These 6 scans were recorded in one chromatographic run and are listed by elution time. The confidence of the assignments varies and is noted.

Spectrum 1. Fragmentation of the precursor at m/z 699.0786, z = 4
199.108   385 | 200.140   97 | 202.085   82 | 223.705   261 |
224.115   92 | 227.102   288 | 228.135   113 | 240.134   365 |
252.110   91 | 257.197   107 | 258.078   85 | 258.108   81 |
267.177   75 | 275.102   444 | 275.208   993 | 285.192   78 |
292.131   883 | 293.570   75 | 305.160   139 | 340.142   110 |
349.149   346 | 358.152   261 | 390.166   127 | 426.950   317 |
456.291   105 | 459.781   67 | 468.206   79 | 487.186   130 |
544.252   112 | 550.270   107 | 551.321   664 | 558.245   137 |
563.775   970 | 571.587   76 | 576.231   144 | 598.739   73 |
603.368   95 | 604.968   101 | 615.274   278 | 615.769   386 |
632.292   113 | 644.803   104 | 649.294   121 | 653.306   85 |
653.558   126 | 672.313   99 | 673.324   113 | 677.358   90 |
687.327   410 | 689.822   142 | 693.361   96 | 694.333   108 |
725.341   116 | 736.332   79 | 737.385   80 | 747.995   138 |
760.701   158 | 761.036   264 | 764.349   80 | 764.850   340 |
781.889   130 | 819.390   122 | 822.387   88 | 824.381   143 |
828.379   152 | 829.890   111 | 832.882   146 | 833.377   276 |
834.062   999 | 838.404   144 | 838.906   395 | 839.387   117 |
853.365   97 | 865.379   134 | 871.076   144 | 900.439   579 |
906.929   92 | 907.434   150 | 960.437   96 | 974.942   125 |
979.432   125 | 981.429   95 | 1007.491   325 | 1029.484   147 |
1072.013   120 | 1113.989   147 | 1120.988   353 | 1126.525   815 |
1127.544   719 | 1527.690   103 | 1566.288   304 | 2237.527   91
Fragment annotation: 275.208 -> y2 | 551.321 -> y4 | 737.385 -> y6 | 900.439 -> y7 | 1029.484 -> y8 | 1126.525 -> y9 | 563.775 -> y9++ | 632.292 -> y10++ | 689.822 -> y11++ | 725.341 -> y12++ | 781.889 -> y13++ | 838.906 -> y14++ | 907.434 -> y15++ | 1007.491 -> y17++ | 1072.013 -> y18++ | 760.701 -> y19+++ | 834.062 -> y21+++ | 292.131 -> b2 | 349.149 -> b3 | 558.245 -> b9++ | 615.274 -> b10++ | 764.850 -> b13++ | 833.377 -> b14++ | 1120.988 -> b19++ | 257.197 -> y2-H2O | 829.890 -> y14-H2O++ | 275.102 -> b2-NH3 | 960.437 -> b8-H2O | 824.381 -> b14-H2O++ | 199.108 -> internal-PE-CO | 200.140 -> internal-NI-CO | 224.115 -> internal-HN-CO | 227.102 -> internal-PE | 228.135 -> internal-NI | 252.110 -> internal-HN | 358.152 -> internal-GYH | 390.166 -> internal-PEY | 576.231 -> internal-PEYAD | 761.036 -> y19+++ iso1
Candidate: YQGYHESIHNIAN[+0.9840]HPEYADFEKK as its M+2 isotope
Confidence: 0.65
Not ruled out: YQGYHESIHN[+0.9840]IANHPEYADFEKK as its M+2 isotope, 0.15; YQGYHESIHNIANHPEYADFEKK as its M+3 isotope, 0.05
Taxon: Verticillium dahliae; Precursor neutral mass: 2792.285 Da (M+2 peak)

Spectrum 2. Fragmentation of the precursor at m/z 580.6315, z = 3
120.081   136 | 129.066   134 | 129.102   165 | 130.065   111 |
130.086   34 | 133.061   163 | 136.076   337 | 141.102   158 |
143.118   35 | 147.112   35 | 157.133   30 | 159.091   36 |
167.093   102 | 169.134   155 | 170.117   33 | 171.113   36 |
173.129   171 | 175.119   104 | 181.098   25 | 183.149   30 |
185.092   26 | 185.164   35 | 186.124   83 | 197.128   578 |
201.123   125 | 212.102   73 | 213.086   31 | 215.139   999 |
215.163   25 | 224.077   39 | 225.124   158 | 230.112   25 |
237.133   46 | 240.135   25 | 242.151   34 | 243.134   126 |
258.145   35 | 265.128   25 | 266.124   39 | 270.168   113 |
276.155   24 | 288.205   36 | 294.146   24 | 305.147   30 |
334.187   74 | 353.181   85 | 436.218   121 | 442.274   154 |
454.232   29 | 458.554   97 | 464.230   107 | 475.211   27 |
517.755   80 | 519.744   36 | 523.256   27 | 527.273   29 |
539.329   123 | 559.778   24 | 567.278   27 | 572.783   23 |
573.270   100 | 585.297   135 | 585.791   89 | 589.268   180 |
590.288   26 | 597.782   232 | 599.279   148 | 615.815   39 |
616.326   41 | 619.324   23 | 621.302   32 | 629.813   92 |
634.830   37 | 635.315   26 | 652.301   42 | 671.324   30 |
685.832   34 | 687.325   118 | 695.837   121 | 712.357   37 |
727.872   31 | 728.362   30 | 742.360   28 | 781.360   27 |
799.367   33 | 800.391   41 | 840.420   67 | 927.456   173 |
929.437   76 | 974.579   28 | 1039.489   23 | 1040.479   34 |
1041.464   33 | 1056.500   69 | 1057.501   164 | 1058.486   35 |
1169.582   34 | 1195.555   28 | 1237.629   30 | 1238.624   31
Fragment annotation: 147.112 -> y1 | 276.155 -> y2 | 599.279 -> y4 | 712.357 -> y5 | 840.420 -> y7 | 927.456 -> y8 | 464.230 -> y8++ | 1056.500 -> y9 | 1169.582 -> y10 | 585.297 -> y10++ | 634.830 -> y11++ | 243.134 -> b2 | 129.102 -> y1-H2O | 130.086 -> y1-NH3 | 258.145 -> y2-H2O | 519.744 -> y9-H2O++ | 225.124 -> b2-H2O | 353.181 -> b3-H2O | 454.232 -> b4-H2O | 215.139 -> a2 | 242.151 -> internal-GAL
Candidate: ELQTVLESGALH[+57.0215]EEK
Confidence: 0.60
Not ruled out: ELQTVLESGALHE[+57.0215]EK, 0.15; another sequence or form, 0.25
Precursor neutral mass: 1738.873 Da

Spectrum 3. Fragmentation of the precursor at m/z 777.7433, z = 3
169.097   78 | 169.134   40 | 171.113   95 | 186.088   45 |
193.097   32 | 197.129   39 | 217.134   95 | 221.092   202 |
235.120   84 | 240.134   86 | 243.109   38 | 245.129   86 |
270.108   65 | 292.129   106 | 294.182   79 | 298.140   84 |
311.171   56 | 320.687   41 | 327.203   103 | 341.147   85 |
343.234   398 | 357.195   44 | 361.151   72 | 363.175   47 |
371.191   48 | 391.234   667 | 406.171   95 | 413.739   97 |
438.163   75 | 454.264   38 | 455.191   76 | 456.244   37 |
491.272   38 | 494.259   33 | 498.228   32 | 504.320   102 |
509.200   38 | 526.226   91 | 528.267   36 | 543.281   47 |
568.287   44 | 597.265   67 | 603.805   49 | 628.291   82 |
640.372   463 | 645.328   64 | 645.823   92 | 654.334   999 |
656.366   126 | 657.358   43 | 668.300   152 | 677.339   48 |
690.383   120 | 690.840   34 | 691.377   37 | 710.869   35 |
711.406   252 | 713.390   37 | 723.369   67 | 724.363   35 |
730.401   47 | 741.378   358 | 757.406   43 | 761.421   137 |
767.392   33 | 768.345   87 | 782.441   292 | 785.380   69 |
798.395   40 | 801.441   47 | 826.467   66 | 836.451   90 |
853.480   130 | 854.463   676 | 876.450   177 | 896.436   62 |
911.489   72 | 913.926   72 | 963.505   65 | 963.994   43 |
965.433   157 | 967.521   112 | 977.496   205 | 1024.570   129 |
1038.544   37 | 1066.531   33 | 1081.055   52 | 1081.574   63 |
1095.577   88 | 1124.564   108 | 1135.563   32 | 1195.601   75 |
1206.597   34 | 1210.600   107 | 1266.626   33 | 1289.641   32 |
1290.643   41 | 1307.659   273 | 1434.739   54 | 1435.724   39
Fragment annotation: 343.234 -> y3 | 640.372 -> y6 | 320.687 -> y6++ | 711.406 -> y7 | 782.441 -> y8 | 853.480 -> y9 | 967.521 -> y10 | 1038.544 -> y11 | 1095.577 -> y12 | 1210.600 -> y13 | 1307.659 -> y14 | 654.334 -> y14++ | 710.869 -> y15++ | 1081.055 -> y22++ | 171.113 -> b2 | 798.395 -> b8 | 911.489 -> b9 | 456.244 -> b9++ | 1024.570 -> b10 | 454.264 -> y4-H2O | 836.451 -> y9-NH3 | 1289.641 -> y14-H2O | 1290.643 -> y14-NH3 | 645.328 -> y14-H2O++ | 645.823 -> y14-NH3++ | 240.134 -> internal-AAP | 243.109 -> internal-GAN | 270.108 -> internal-PN[+0.9840]G | 298.140 -> internal-PAE | 311.171 -> internal-AAAP | 327.203 -> internal-PTK | 341.147 -> internal-PN[+0.9840]GA | 455.191 -> internal-PN[+0.9840]GAN | 494.259 -> internal-PAEPV | 526.226 -> internal-PN[+0.9840]GANA | 628.291 -> internal-PTKEGD
Candidate: AVPTKEGDILPN[+0.9840]GANAAAPAEPVK
Confidence: 0.90
Not ruled out: AVPTKEDGILPN[+0.9840]GANAAAPAEPVK, 0.05
Calculated monoisotopic mass: 2330.2118 Da; Precursor neutral mass: 2330.208 Da

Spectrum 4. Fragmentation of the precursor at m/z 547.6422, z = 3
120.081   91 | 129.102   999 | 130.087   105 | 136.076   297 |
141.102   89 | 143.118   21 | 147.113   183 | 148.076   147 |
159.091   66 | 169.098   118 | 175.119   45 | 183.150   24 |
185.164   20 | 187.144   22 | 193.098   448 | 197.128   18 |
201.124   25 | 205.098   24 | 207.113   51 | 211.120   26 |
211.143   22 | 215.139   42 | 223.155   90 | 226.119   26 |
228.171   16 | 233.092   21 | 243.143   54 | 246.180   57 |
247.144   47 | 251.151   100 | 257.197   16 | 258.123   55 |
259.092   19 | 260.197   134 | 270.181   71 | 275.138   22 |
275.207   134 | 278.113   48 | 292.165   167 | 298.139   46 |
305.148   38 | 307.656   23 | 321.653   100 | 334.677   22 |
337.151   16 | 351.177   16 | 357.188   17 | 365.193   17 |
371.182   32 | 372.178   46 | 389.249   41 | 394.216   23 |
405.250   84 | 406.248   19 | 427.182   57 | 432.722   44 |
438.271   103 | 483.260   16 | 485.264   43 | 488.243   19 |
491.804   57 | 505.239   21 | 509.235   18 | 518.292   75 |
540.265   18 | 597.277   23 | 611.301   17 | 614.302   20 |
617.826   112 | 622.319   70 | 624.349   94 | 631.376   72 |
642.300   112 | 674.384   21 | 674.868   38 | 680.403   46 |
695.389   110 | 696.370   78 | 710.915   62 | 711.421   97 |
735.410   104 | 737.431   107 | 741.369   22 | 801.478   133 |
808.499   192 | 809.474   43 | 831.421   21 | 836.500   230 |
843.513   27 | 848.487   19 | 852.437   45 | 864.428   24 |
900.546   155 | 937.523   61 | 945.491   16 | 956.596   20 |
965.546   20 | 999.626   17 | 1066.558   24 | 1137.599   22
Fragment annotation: 147.113 -> y1 | 275.207 -> y2 | 389.249 -> y3 | 518.292 -> y4 | 631.376 -> y5 | 801.478 -> y7 | 900.546 -> y8 | 999.626 -> y9 | 710.915 -> y13++ | 278.113 -> b2 | 505.239 -> b4 | 642.300 -> b5 | 321.653 -> b5++ | 741.369 -> b6 | 371.182 -> b6++ | 129.102 -> y1-H2O | 130.087 -> y1-NH3 | 257.197 -> y2-H2O | 491.804 -> y9-NH3++ | 617.826 -> b11-H2O++ | 193.098 -> a1 | 614.302 -> a5 | 270.181 -> internal-VGL | 351.177 -> internal-NHV | 365.193 -> internal-LNH | 136.076 -> imm. Y | 711.421 -> y13++ iso1
Candidate: [+57.0215]-YGLNHVVGLIENKK
Confidence: 0.85
Not ruled out: another sequence or form, 0.15
Calculated monoisotopic mass: 1639.9046 Da; Taxon: Verticillium dahliae; Precursor neutral mass: 1639.905 Da

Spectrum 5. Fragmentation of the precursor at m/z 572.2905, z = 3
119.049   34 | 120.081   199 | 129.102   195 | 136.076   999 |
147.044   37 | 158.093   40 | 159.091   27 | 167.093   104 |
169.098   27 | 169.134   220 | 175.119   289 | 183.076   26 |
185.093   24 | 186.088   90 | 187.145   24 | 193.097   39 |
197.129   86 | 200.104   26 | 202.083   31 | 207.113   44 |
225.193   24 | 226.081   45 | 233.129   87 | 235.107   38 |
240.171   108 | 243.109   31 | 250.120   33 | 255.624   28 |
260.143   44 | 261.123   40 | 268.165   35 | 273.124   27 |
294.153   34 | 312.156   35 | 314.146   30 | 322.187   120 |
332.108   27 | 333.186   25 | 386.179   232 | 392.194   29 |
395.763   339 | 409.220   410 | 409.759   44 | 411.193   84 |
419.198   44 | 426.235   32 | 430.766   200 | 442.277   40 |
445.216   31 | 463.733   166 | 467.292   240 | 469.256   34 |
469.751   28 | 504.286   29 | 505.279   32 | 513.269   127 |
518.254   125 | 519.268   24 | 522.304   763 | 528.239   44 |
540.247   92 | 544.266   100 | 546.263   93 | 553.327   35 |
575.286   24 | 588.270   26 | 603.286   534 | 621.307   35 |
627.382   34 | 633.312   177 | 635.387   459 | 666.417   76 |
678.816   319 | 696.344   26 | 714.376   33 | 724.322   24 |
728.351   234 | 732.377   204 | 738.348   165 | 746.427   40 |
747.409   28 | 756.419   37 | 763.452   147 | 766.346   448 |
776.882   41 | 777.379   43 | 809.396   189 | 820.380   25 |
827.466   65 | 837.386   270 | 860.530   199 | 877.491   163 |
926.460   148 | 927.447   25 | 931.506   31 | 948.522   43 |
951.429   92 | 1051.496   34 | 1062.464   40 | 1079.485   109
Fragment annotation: 175.119 -> y1 | 322.187 -> y2 | 409.220 -> y3 | 522.304 -> y4 | 635.387 -> y5 | 763.452 -> y6 | 877.491 -> y7 | 948.522 -> y8 | 445.216 -> b4 | 546.263 -> b5 | 603.286 -> b6 | 766.346 -> b7 | 837.386 -> b8 | 419.198 -> b8++ | 951.429 -> b9 | 1079.485 -> b10 | 540.247 -> b10++ | 158.093 -> y1-NH3 | 392.194 -> y3-NH3 | 505.279 -> y4-NH3 | 746.427 -> y6-NH3 | 931.506 -> y8-NH3 | 1062.464 -> b10-NH3 | 588.270 -> b11-NH3++ | 575.286 -> a6 | 738.348 -> a7 | 809.396 -> a8 | 1051.496 -> a10 | 186.088 -> internal-AN | 202.083 -> internal-SN | 207.113 -> internal-YA-CO | 235.107 -> internal-YA | 243.109 -> internal-NQ | 314.146 -> internal-ANQ | 120.081 -> imm. F | 136.076 -> imm. Y
Candidate: RSNSTGYANQLLSFR as its M+1 isotope
Confidence: 0.99
Calculated monoisotopic mass: 1712.8594 Da; Precursor neutral mass: 1713.850 Da (M+1 peak)

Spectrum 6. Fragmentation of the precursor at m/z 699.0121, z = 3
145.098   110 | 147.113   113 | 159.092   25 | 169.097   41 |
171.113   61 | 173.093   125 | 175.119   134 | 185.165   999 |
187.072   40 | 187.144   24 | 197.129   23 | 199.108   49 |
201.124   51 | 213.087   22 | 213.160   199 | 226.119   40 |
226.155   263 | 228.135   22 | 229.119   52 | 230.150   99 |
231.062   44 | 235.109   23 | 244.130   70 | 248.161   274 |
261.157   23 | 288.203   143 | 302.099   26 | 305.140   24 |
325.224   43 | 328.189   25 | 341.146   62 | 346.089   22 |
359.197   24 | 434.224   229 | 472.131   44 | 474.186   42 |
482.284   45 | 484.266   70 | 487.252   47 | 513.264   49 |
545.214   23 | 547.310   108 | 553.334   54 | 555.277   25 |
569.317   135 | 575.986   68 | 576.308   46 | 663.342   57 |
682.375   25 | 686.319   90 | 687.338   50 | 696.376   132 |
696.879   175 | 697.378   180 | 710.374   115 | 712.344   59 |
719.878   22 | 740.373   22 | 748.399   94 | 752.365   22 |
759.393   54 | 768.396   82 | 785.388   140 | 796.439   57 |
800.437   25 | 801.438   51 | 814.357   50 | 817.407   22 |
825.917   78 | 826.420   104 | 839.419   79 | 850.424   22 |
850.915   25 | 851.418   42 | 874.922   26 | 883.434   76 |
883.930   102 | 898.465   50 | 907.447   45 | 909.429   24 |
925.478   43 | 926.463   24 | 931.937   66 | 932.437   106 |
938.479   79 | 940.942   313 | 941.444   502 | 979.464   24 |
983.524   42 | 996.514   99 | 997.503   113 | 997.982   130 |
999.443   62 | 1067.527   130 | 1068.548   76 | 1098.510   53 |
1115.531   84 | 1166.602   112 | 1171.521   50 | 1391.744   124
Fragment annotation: 175.119 -> y1 | 288.203 -> y2 | 482.284 -> y4 | 569.317 -> y5 | 697.378 -> y6 | 796.439 -> y7 | 925.478 -> y8 | 996.514 -> y9 | 230.150 -> b2 | 999.443 -> b8 | 1098.510 -> b9
Candidate: TKTNFDEYVAEVQSGHLR as its M+1 isotope
Confidence: 0.90
Calculated monoisotopic mass: 2093.0178 Da; Precursor neutral mass: 2094.014 Da (M+1 peak)

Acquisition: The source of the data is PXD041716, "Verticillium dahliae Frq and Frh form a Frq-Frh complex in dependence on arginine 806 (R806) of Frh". The material is from Verticillium dahliae JR2. Conditions of this sample: strain: JR2; material: mycelium; medium: simulated xylem medium (liquid); time: 2 days. Cleavage enzyme: trypsin. These are HCD spectra acquired on Q Exactive HF.